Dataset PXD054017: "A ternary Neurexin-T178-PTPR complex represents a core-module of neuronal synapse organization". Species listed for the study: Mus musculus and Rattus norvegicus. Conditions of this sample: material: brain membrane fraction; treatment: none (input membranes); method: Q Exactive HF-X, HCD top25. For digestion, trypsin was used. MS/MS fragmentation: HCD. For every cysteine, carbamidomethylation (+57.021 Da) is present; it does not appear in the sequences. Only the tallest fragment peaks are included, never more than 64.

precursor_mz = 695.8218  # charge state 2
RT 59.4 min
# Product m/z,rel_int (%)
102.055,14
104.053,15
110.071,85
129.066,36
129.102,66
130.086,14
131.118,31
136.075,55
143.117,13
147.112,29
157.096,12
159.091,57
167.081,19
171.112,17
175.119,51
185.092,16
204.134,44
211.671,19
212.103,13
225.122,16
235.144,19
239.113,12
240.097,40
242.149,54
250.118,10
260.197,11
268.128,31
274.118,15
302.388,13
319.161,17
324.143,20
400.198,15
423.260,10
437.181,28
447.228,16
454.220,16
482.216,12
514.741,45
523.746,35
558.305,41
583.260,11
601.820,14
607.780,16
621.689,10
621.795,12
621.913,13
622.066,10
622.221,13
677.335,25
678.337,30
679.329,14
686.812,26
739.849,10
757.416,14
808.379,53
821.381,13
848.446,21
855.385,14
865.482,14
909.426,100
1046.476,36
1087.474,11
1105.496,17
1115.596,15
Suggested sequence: SAWHTMMVSQGR [99%]
Mods: none; Monoisotopic mass: 1389.6282 Da; Explained intensity: 37%; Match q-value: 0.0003; Measured neutral mass: 1389.629 Da
Matched peaks: 104.053 Imm-M, 110.071 Imm-H, 159.091 Imm-W, 175.119 y1, 447.228 y4, 454.220 a4, 482.216 b4, 514.741 y9-H2O²⁺, 523.746 y9²⁺, 583.260 b5, 607.780 y10-H2O²⁺, 677.335 y6, 686.812 precursor-H2O²⁺, 808.379 y7, 909.426 y8, 1046.476 y9